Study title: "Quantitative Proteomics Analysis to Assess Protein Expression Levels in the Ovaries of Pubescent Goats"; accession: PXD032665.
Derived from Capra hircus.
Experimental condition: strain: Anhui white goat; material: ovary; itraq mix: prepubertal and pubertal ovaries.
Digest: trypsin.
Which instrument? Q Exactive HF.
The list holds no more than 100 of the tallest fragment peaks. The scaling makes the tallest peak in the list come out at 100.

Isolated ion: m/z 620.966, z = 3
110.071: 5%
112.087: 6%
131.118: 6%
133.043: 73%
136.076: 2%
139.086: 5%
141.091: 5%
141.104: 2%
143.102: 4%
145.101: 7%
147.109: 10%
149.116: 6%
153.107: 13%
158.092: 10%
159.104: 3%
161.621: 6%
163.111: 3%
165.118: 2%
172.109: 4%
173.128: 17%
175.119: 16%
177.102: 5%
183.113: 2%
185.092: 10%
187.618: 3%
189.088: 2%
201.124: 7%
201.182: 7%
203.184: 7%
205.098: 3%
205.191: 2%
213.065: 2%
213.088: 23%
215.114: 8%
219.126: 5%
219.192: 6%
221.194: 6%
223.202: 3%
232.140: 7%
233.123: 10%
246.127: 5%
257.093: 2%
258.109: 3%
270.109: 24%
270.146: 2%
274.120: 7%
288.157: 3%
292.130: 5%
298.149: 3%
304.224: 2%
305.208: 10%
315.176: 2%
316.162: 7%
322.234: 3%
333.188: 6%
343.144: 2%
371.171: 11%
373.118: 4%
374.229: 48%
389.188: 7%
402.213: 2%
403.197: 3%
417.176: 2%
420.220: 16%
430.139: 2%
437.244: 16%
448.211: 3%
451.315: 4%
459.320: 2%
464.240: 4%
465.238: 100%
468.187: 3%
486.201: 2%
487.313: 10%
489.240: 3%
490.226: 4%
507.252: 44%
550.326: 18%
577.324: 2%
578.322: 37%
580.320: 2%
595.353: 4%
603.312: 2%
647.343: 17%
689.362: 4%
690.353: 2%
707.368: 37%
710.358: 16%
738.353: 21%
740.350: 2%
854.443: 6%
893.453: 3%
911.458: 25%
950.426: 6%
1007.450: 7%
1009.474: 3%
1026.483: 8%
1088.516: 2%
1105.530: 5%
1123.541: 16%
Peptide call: [iTRAQ8plex]-C[Carbamidomethyl]LC[Carbamidomethyl]PDGFSLSSTGR, secure, 99%
Modified residues: an iTRAQ 8-plex tag on the N-terminus, carbamidomethylation on C1 and carbamidomethylation on C3 | Elemental formula: C70[13C]7H125N22[15N]O26S2 | Monoisotopic mass: 1859.8813 Da | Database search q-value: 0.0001 | Observed mass: 1859.876 Da | Residues whose order the peaks leave open: S8-L9
Matched peaks: 175.119 (y1), 232.140 (y2), 333.188 (y3), 420.220 (y4), 507.252 (y5), 707.368 (y7), 854.443 (y8), 911.458 (y9), 1026.483 (y10), 1123.541 (y11), 465.238 (b1), 578.322 (b2), 738.353 (b3), 950.426 (b5), 1007.450 (b6), 158.092 (y1-17), 215.114 (y2-17), 315.176 (y3-18), 316.162 (y3-17), 402.213 (y4-18), 403.197 (y4-17), 489.240 (y5-18), 490.226 (y5-17), 603.312 (y6-17), 689.362 (y7-18), 893.453 (y9-18), 1105.530 (y11-18), 437.244 (a1), 550.326 (a2), 710.358 (a3), 173.128 (int(SL-28)), 177.102 (int(GF-28)), 183.113 (int(SL-18)), 185.092 (int(PD-28)), 189.088 (int(ST)), 201.124 (int(SL)), 205.098 (int(GF)), 213.088 (int(PD)), 246.127 (int(LC[Carbamidomethyl]-28)), 270.109 (int(PDG)), 270.146 (int(SLS-18)), 274.120 (int(LC[Carbamidomethyl])), 288.157 (int(SLS)), 292.130 (int(GFS)), 373.118 (int(C[Carbamidomethyl]PD)), 417.176 (int(PDGF)), 430.139 (int(C[Carbamidomethyl]PDG)), 486.201 (int(LC[Carbamidomethyl]PD)), 112.087 (imm R-17), 133.043 (imm C(cam))